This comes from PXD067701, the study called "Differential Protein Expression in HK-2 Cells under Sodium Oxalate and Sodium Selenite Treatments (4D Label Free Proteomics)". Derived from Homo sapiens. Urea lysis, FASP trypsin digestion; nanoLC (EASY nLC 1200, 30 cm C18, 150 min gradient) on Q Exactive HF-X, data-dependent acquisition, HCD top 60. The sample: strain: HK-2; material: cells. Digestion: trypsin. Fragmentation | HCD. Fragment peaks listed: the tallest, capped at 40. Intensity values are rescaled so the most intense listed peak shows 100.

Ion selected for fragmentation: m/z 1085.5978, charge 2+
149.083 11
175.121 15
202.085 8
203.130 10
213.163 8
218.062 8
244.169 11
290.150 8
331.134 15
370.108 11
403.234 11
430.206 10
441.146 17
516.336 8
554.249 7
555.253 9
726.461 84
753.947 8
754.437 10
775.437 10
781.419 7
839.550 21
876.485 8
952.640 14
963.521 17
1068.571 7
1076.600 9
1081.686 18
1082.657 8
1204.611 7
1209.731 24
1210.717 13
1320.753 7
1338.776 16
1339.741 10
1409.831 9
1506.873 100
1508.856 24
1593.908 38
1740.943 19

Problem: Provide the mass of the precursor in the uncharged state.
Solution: 2169.181 Da [(m/z − 1.00728) × 2].

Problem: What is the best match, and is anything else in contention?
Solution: VLGC(+57.02)FSPAEQELLPLLLDR
Certainty: 99%
Close rivals: none close

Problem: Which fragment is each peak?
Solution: y13 at 1506.873; y6 at 726.461; y14 at 1593.908; y10 at 1209.731; y7 at 839.550; y9 at 1081.686; y11 at 1338.776; y1 at 175.121; y8 at 952.640; y3 at 403.234; y12 at 1409.831; precursor-H2O^2 at 1076.600; y2 at 290.150; b2 at 213.163; internal GC(+57.02) at 218.062; y13^2 at 753.947; y11-H2O at 1320.753

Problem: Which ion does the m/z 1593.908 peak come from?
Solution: You are looking at y14 at m/z 1593.908, which corresponds to the last 14 residues (SPAEQELLPLLLDR), charge 1+.

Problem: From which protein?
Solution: Peptidyl-tRNA hydrolase (PTRH1, Q86Y79), residues 176 to 194.

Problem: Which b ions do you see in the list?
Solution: b2.

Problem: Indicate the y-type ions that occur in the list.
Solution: y1, y2, y3, y6, y7, y8, y9, y10, y11, y12, y13 and y14.